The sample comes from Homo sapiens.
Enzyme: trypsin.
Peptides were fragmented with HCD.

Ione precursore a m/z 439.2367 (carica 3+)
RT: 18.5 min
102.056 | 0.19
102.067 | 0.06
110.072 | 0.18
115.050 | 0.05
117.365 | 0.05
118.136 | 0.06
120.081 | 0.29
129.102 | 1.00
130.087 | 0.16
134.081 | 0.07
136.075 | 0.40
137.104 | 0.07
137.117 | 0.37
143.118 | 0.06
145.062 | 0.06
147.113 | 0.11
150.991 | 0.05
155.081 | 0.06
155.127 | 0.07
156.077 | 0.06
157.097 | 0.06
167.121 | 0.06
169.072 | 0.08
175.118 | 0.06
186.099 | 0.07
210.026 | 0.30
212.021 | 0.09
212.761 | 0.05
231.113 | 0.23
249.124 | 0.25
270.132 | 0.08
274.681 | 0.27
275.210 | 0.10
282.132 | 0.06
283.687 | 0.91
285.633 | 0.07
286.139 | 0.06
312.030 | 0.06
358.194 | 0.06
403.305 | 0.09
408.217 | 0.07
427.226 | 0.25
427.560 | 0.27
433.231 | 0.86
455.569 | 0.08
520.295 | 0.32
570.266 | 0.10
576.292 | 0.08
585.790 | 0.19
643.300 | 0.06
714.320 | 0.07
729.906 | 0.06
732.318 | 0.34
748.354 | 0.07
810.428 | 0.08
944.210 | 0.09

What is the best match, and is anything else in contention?
EFTKEDYKKK
Reliability: confident, 99%

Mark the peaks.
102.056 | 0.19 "a1+"
102.067 | 0.06 "none"
110.072 | 0.18 "none"
115.050 | 0.05 "none"
117.365 | 0.05 "none"
118.136 | 0.06 "none"
120.081 | 0.29 "imm(F)"
129.102 | 1.00 "y1-H2O+"
130.087 | 0.16 "y1-NH3+"
134.081 | 0.07 "none"
136.075 | 0.40 "imm(Y)"
137.104 | 0.07 "none"
137.117 | 0.37 "none"
143.118 | 0.06 "none"
145.062 | 0.06 "none"
147.113 | 0.11 "y1+"
150.991 | 0.05 "none"
155.081 | 0.06 "none"
155.127 | 0.07 "none"
156.077 | 0.06 "none"
157.097 | 0.06 "none"
167.121 | 0.06 "none"
169.072 | 0.08 "none"
175.118 | 0.06 "none"
186.099 | 0.07 "none"
210.026 | 0.30 "none"
212.021 | 0.09 "none"
212.761 | 0.05 "none"
231.113 | 0.23 "none"
249.124 | 0.25 "a2+"
270.132 | 0.08 "none"
274.681 | 0.27 "none"
275.210 | 0.10 "y2+"
282.132 | 0.06 "none"
283.687 | 0.91 "y4++"
285.633 | 0.07 "none"
286.139 | 0.06 "none"
312.030 | 0.06 "none"
358.194 | 0.06 "none"
403.305 | 0.09 "y3+"
408.217 | 0.07 "none"
427.226 | 0.25 "none"
427.560 | 0.27 "none"
433.231 | 0.86 "prec-H2O+++"
455.569 | 0.08 "none"
520.295 | 0.32 "y8++"
570.266 | 0.10 "none"
576.292 | 0.08 "b9-H2O++"
585.790 | 0.19 "none"
643.300 | 0.06 "none"
714.320 | 0.07 "none"
729.906 | 0.06 "none"
732.318 | 0.34 "b6-H2O+"
748.354 | 0.07 "none"
810.428 | 0.08 "y6+"
944.210 | 0.09 "none"

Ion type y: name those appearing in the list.
y1, y2, y3, y4, y6 and y8.